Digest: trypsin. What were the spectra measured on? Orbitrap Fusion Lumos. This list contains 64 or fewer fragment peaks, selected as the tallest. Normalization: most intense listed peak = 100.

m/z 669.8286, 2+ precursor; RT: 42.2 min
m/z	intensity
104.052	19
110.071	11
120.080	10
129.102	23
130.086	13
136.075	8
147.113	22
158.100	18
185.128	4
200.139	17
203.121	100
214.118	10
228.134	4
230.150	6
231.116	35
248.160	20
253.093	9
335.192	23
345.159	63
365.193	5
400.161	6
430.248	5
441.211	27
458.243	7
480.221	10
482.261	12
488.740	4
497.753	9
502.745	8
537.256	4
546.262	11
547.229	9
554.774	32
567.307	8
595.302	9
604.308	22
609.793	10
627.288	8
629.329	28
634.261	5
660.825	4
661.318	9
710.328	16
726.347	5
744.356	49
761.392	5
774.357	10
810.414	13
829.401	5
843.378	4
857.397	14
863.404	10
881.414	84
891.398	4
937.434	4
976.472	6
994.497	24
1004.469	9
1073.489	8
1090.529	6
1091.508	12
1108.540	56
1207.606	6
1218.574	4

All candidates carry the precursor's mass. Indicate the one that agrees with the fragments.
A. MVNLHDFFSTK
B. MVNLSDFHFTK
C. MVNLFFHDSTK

Choice A (MVNLHDFFSTK). Matched b and y ions by option: 21 for A, 15 for B and 18 for C.

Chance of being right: 99%
Peak labels: 147.113 -> y1, 248.160 -> y2, 335.192 -> y3, 482.261 -> y4, 629.329 -> y5, 744.356 -> y6, 881.414 -> y7, 441.211 -> y7^2, 994.497 -> y8, 497.753 -> y8^2, 1108.540 -> y9, 554.774 -> y9^2, 1207.606 -> y10, 604.308 -> y10^2, 231.116 -> b2, 345.159 -> b3, 458.243 -> b4, 595.302 -> b5, 710.328 -> b6, 857.397 -> b7, 1004.469 -> b8, 129.102 -> y1-H2O, 130.086 -> y1-NH3, 230.150 -> y2-H2O, 726.347 -> y6-H2O, 863.404 -> y7-H2O, 1090.529 -> y9-H2O, 1073.489 -> b9-H2O, 203.121 -> a2, 430.248 -> a4, 567.307 -> a5, 829.401 -> a7, 976.472 -> a8, 660.825 -> prec-H2O^2, 661.318 -> prec-NH3^2, 200.139 -> NL-CO internal, 214.118 -> VN internal, 228.134 -> NL internal, 253.093 -> HD internal, 365.193 -> NLH internal, 400.161 -> HDF internal, 480.221 -> NLHD internal, 547.229 -> HDFF internal, 104.052 -> immonium M, 110.071 -> immonium H, 120.080 -> immonium F